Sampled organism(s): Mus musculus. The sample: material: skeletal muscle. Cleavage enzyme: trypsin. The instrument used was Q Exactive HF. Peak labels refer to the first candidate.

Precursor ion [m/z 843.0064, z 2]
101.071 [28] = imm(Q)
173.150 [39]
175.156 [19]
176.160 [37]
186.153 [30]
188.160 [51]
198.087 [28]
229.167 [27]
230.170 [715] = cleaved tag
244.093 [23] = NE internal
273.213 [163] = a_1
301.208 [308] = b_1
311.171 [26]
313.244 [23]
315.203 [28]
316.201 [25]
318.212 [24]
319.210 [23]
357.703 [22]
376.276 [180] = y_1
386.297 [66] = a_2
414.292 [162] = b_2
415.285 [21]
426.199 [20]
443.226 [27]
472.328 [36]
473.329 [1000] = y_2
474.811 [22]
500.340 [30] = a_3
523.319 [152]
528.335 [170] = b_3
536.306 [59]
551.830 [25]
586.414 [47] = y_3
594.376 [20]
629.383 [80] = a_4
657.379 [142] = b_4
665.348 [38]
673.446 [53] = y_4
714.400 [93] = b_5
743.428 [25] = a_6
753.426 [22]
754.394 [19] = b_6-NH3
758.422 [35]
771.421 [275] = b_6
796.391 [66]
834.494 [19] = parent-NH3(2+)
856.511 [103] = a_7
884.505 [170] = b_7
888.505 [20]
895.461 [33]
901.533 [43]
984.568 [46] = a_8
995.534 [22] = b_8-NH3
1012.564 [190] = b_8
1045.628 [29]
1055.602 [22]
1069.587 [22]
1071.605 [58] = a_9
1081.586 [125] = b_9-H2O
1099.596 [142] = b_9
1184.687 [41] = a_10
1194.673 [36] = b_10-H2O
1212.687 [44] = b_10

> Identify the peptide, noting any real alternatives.
[TMT6plex]-ALNEGGLQSIPK[TMT6plex] [secure]

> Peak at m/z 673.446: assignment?
The ion y_4 gives the peak at m/z 673.446; it corresponds to the last 4 residues (SIPK), charge 1+.

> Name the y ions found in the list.
y1, y2, y3 and y4.